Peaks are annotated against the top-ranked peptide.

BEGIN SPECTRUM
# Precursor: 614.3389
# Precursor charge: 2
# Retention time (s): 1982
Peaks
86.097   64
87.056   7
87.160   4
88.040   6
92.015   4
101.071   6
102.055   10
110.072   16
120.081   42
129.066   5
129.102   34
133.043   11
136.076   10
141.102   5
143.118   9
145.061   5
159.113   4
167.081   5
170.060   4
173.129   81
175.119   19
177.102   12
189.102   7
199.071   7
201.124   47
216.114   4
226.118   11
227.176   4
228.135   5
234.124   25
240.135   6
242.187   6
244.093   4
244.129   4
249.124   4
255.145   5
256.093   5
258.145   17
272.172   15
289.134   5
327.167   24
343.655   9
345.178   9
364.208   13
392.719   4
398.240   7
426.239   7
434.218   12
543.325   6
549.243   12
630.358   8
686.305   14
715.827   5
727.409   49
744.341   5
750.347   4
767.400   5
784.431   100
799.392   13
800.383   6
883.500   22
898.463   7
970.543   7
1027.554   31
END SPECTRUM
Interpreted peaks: 175.12 (y1), 272.17 (y2), 543.33 (y5), 630.36 (y6), 727.41 (y7), 364.21 (y7²⁺), 784.43 (y8), 392.72 (y8²⁺), 883.50 (y9), 1027.55 (y11), 201.12 (b2), 258.15 (b3), 345.18 (b4), 255.15 (y2-NH3), 767.40 (y8-NH3), 240.14 (b3-H2O), 327.17 (b4-H2O), 426.24 (b5-H2O), 173.13 (a2), 145.06 (internal GS), 226.12 (internal GSV-H2O), 244.13 (internal GSV), 86.10 (immonium L/I)
Possible sequences: {"SLGSVGPSGTLPR": "secure"}
PTMs: none | Monoisotopic mass: 1226.6619 Da | Explained intensity: 60% | Bonds covered: 9 of 12 | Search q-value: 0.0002 | Neutral mass: 1226.663 Da | Stretches of unproven order: S1-L2, G9-L11

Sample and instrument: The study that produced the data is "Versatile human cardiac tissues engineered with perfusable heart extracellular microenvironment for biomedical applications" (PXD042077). Species sampled: Sus scrofa domesticus. Sample details: material: decellularized heart extracellular matrix hydrogel. The digest was prepared with trypsin. Run on Q Exactive HF, fragmented with HCD.